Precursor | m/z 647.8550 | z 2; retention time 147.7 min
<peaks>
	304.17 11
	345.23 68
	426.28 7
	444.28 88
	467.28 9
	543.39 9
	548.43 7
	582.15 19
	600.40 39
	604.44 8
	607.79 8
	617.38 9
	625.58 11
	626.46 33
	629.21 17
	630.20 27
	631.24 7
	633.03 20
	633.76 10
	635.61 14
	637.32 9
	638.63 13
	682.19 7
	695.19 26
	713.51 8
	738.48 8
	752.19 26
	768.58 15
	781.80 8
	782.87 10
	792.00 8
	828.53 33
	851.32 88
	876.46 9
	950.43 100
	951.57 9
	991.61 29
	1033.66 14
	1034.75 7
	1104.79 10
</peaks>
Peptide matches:
1. (+43.01)-FLYDIGVVPTK [0.90]
Elemental formula: C62H95N13O17
Precursor mass error: -1.1 ppm
Explained intensity: 67%
Bonds covered: 8 of 10
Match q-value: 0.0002
Precursor neutral mass: 1293.695 Da
Order not fixed by the main ion series: P9-K11
Annotation:
950.43 → b8
444.28 → y4
851.32 → b7
345.23 → y3
600.40 → y6
828.53 → y8
991.61 → y9
752.19 → b6
695.19 → b5
582.15 → b4
304.17 → b2
1104.79 → y10
543.39 → y5
467.28 → b3
951.57 → b8 isotope
713.51 → y7
426.28 → y4-H2O

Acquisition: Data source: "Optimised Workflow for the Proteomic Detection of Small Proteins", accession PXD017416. Sample from Bacillus subtilis subsp. subtilis str. 168. The sample: strain: 168 trp+; material: cells; extract: Lys-C digest; method: LTQ Orbitrap Elite, CID. Frag. method: CID. Low-resolution MS/MS; allow 0.5 m/z on fragment masses.